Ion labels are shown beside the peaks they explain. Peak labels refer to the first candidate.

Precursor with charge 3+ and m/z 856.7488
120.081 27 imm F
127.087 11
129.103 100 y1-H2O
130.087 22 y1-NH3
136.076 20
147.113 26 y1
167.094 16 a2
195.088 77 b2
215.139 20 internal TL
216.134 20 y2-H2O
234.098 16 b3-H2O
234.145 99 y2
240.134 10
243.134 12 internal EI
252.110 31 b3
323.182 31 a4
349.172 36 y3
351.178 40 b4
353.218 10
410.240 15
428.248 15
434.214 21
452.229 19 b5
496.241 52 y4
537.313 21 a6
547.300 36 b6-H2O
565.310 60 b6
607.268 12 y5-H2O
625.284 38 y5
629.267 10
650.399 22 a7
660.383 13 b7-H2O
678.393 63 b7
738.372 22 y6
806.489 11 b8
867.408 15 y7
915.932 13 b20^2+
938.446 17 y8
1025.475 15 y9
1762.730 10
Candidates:
- HGGVTLIKGPSGND[Dehydrated]GGNSAEIEFDSK	tentative
- HGGVTLIKGPS[Dehydrated]GNDGGNSAEIEFDSK	speculative
These differ only in where the modification sits.

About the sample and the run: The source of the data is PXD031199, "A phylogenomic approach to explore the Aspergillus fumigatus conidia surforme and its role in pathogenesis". Conditions of this sample: material: conidial surface peptides (trypsin shaving); medium: potato dextrose agar. Enzyme used for proteolysis: trypsin. MS/MS acquired on Q Exactive HF.